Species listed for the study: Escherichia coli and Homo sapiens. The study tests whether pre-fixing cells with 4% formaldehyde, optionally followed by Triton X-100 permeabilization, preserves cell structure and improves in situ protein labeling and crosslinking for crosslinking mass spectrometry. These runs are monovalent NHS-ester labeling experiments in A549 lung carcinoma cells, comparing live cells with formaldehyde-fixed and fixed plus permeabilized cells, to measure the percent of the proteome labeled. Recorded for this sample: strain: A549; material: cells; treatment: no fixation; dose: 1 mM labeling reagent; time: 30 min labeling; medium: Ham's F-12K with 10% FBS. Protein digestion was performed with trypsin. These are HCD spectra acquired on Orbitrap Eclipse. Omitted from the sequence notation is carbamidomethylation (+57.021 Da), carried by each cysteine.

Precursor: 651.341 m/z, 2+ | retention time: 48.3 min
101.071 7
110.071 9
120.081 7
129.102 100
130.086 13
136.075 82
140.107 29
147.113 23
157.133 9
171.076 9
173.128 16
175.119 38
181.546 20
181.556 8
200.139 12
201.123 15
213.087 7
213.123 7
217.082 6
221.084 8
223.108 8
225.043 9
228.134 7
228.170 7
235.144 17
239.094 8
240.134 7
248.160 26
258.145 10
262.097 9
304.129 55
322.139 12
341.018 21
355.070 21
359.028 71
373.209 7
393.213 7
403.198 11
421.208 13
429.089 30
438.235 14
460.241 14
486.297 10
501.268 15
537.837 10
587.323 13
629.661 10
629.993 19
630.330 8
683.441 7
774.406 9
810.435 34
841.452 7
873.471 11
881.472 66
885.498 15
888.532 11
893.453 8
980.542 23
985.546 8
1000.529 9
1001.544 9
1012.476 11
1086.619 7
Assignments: 147.113 -> y1 +K; 438.235 -> y3 +YQ; 810.435 -> y6 +STK(prop); 881.472 -> y7 +A; 980.542 -> y8 +V; 322.139 -> b3 +ASY; 421.208 -> b4 +V; 129.102 -> y1-H2O; 130.086 -> y1-NH3; 258.145 -> y2-NH3; 304.129 -> b3-H2O; 403.198 -> b4-H2O; 393.213 -> a4; 373.209 -> internal STK(prop); 101.071 -> imm Q; 136.075 -> imm Y
Top hit: ASYVASTK(prop)YQK (0.90)
Matched intensity: 42%
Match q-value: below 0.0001
Precursor neutral mass: 1300.667 Da
Stretches of unproven order: A1-Y3, S6-K8, Y9-Q10